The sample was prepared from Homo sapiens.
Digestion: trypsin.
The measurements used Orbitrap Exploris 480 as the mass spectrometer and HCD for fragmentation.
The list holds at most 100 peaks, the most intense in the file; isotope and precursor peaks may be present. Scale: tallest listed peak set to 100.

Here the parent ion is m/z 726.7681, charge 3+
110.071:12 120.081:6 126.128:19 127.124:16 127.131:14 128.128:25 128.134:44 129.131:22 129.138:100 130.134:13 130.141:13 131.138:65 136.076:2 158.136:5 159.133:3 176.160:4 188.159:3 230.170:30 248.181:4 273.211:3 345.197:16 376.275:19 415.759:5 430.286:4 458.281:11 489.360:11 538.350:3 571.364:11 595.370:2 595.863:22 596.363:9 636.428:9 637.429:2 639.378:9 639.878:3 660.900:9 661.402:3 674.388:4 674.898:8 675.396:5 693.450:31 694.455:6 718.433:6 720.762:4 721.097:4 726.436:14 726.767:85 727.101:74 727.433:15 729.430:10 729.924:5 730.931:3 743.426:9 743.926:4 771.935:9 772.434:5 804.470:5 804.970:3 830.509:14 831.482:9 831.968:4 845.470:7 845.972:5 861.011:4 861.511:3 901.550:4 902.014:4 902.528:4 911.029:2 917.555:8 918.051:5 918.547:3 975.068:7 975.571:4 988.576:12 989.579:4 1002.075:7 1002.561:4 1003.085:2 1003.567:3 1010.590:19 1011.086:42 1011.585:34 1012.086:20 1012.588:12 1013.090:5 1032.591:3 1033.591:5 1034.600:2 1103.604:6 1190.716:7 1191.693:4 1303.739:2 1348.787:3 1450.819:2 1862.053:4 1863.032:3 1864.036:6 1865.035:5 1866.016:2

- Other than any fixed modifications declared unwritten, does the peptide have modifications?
  Yes, it has a TMT 6/10/11-plex tag on the N-terminus, a TMT 6/10/11-plex tag on K5 and a TMT 6/10/11-plex tag on K13.

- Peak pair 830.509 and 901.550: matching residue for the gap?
  The spacing of 71.041 matches alanine (A), whose residue mass is 71.037.

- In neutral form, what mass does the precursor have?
  From (m/z − 1.00728) × 3 we get 2177.282 Da.

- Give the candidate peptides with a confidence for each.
  [TMT6plex]-DLLFK[TMT6plex]DSAHGFLK[TMT6plex]
Probability: 0.99

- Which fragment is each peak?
  y1 +K[TMT6plex] (376.275), y2 +L (489.360), y3 +F (636.428), y4 +G (693.450), y5 +H (830.509), y5++ (415.759), y6 +A (901.550), y7 +S (988.576), y8 +D (1103.604), y10++ +FK[TMT6plex] (804.470), y11++ +L (861.011), y12++ +L (917.555), b1 +[TMT6plex]-D (345.197), b2 +L (458.281), b3 +L (571.364), b4 +F (718.433), b5++ +K[TMT6plex] (538.350), b6 +D (1190.716), b6++ (595.863), b7++ +S (639.378), b8 +A (1348.787), b8++ (674.898), b9++ +H (743.426), b10++ +G (771.935), b11++ +F (845.470), b12++ +L (902.014), a2 (430.286), p-H2O+++ (720.762), p+++ (726.767), H immonium (110.071), F immonium (120.081), tag ion (230.170), tag reporter (126.128), tag reporter (127.124), tag reporter (127.131), tag reporter (128.128), tag reporter (128.134), tag reporter (129.131), tag reporter (129.138), tag reporter (130.134), tag reporter (130.141), tag reporter (131.138), b6++ isotope (596.363), y3 isotope (637.429), b7++ isotope (639.878), b8++ isotope (675.396), y4 isotope (694.455), p-H2O+++ isotope (721.097), p+++ isotope (727.101), p+++ 2nd isotope (727.433), b9++ isotope (743.926), b10++ isotope (772.434), y10++ isotope (804.970), b11++ isotope (845.972), y11++ isotope (861.511), y12++ isotope (918.051), y12++ 2nd isotope (918.547), y7 isotope (989.579)